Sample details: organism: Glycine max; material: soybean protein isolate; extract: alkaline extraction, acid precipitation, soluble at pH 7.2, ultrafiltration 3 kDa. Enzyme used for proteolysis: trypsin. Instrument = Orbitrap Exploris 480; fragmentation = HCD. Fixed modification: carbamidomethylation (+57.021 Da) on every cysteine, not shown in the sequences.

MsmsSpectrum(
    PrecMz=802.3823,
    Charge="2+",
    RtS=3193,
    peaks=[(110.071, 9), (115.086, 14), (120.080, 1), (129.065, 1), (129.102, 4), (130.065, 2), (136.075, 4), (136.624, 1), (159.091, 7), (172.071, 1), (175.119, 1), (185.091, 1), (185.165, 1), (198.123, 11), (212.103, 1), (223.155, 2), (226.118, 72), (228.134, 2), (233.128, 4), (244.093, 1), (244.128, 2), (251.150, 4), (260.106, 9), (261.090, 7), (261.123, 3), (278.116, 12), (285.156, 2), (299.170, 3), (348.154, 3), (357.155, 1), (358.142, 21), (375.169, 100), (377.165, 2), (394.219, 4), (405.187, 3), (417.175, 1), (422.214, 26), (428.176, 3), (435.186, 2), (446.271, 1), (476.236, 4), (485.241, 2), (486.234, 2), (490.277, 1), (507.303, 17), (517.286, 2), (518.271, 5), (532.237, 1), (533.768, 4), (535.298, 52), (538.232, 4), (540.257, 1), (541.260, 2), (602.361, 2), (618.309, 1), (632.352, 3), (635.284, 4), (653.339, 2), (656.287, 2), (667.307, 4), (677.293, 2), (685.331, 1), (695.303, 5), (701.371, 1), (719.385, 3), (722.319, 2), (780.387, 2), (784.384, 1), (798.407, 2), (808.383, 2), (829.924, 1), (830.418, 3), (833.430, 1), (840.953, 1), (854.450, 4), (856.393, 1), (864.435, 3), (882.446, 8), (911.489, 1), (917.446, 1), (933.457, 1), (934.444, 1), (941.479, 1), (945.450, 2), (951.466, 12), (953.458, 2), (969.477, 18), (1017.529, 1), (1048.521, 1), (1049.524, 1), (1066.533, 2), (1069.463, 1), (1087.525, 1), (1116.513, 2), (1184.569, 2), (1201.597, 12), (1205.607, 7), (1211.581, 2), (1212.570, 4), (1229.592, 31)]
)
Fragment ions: [(278.116, "y2 +QM"), (375.169, "y3 +P"), (538.232, "y4 +Y"), (635.284, "y5 +P"), (722.319, "y6 +S"), (1069.463, "y9 +PSY"), (172.071, "b2 +NG"), (285.156, "b3 +L"), (422.214, "b4 +H"), (535.298, "b5 +L"), (632.352, "b6 +P"), (719.385, "b7 +S"), (882.446, "b8 +Y"), (969.477, "b9 +S"), (485.241, "b9 2+"), (1066.533, "b10 +P"), (533.768, "b10 2+"), (1229.592, "b11 +Y"), (260.106, "y2-H2O"), (261.090, "y2-NH3"), (358.142, "y3-NH3"), (405.187, "b4-NH3"), (517.286, "b5-H2O"), (518.271, "b5-NH3"), (701.371, "b7-H2O"), (864.435, "b8-H2O"), (951.466, "b9-H2O"), (476.236, "b9-H2O 2+"), (1048.521, "b10-H2O"), (1211.581, "b11-H2O"), (1212.570, "b11-NH3"), (394.219, "a4"), (507.303, "a5"), (854.450, "a8"), (941.479, "a9"), (1201.597, "a11"), (185.091, "internal PS"), (198.123, "internal PQ-CO"), (223.155, "internal LH-CO"), (226.118, "internal PQ"), (233.128, "internal PY-CO"), (251.150, "internal LH"), (261.123, "internal PY"), (348.154, "internal PSY"), (435.186, "internal PSYS"), (486.234, "internal PYPQ"), (532.237, "internal PSYSP"), (695.303, "internal PSYSPY"), (110.071, "imm H"), (136.075, "imm Y"), (1049.524, "b10-H2O iso1")]
First choice: NGLHLPSYSPYPQM
Probability correct: 99%
Error: -0.0 ppm
Share of listed intensity explained: 83%
Backbone bonds with an ion: 11 of 13
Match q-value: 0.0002